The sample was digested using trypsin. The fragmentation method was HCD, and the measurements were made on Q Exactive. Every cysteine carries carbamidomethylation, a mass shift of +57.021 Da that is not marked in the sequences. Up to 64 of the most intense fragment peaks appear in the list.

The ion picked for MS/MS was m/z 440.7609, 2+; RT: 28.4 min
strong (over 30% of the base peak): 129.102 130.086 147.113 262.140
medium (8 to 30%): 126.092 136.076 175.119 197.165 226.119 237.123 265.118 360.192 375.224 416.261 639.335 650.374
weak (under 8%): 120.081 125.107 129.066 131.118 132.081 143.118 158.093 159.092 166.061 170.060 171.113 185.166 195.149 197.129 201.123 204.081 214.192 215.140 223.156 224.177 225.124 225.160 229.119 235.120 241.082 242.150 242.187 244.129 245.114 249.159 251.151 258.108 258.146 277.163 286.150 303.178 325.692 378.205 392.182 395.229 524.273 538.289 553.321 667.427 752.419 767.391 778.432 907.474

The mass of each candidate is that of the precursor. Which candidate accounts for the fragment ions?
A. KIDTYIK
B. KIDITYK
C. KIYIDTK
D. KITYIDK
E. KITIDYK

D fits best.

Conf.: 99%
Ions assigned:
y1+ 147.113
y2+ 262.140
y3+ 375.224
y4+ 538.289
y5+ 639.335
y6+ 752.419
b2+ 242.187
y1-H2O+ 129.102
y1-NH3+ 130.086
y2-H2O+ 244.129
y2-NH3+ 245.114
b2-H2O+ 224.177
b2-NH3+ 225.160
a2+ 214.192
int(ITY-H2O) 360.192
int(ITY) 378.205
int(YID) 392.182
imm(Y) 136.076